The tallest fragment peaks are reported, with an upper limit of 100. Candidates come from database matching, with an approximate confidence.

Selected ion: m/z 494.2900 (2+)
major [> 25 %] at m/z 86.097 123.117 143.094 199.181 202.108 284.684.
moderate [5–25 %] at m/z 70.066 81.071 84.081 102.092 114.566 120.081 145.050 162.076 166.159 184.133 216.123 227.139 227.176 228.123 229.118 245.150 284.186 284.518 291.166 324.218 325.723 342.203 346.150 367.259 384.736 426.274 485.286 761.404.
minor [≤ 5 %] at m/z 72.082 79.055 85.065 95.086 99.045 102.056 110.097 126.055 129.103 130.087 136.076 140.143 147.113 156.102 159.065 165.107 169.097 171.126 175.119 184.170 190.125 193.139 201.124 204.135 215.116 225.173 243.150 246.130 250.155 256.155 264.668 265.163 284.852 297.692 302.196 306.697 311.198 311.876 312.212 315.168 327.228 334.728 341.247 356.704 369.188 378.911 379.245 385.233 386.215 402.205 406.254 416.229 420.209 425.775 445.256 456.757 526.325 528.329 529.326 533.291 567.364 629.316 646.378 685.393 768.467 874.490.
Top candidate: LIDLLESGK
Estimated probability: 99%
Elemental formula: C44H78N10O15; Precursor mass error: +0.6 ppm; Matched intensity: 25%; Cleavages seen: 8 of 8; Measured neutral mass: 986.565 Da; Stretches of unproven order: none
Explained peaks: {"Imm-K-NH3": 84.081, "Imm-L/I": 86.097, "Imm-E": 102.056, "y1-H2O": 129.103, "y1-NH3": 130.087, "y1": 147.113, "a2": 199.181, "y2": 204.135, "b2": 227.176, "y3": 291.166, "b3": 342.203, "y4": 420.209, "prec-H2O++": 485.286, "y5": 533.291, "y6": 646.378, "y7": 761.404, "y8": 874.490}

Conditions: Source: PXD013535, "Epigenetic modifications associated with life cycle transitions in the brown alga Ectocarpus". Origin (species): Ectocarpus siliculosus. Conditions of this sample: strain: Ec32; material: histones from isolated nuclei; extract: acid-extracted histones, SDS-PAGE gel band, protease digest. Peptides were generated by digestion with trypsin. These are HCD spectra acquired on Q Exactive HF-X.